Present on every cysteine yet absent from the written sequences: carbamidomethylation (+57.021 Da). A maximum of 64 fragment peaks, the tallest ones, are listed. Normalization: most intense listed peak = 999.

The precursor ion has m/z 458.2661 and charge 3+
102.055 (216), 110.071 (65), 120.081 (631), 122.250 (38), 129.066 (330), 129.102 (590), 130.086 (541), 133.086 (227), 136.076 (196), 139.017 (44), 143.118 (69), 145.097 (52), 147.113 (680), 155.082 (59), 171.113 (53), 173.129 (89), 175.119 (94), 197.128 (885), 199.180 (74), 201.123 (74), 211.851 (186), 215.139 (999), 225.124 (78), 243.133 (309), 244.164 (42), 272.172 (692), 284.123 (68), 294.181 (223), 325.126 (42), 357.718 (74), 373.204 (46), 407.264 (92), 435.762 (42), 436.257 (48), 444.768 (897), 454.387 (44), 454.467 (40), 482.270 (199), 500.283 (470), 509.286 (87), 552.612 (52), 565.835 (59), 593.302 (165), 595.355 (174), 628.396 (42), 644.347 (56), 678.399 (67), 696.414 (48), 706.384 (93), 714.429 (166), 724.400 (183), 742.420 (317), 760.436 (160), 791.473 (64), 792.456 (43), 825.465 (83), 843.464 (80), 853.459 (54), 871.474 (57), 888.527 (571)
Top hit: EIIEPLRDLFK (probable)
Modified residues: none
Formula: C64H105N15O18
Calculated monoisotopic mass: 1371.7762 Da
Precursor error: +0.2 ppm
Intensity explained: 60%
Order not shown by the fragments: E1-I2, L6-D8
What each peak is: 147.113: y1; 294.181: y2; 407.264: y3; 791.473: y6; 888.527: y7; 444.768: y7(2+); 509.286: y8(2+); 565.835: y9(2+); 243.133: b2; 129.102: y1-18; 130.086: y1-17; 435.762: y7-18(2+); 436.257: y7-17(2+); 500.283: y8-18(2+); 225.124: b2-18; 102.055: a1; 215.139: a2; 482.270: int PLRD; 595.355: int PLRDL; 742.420: int PLRDLF; 120.081: immonium F

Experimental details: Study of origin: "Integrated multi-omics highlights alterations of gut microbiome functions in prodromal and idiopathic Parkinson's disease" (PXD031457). Conditions of this sample: organism: human gut metagenome; material: feces. Digestion enzyme: trypsin. Mass spectrometer: Q Exactive HF.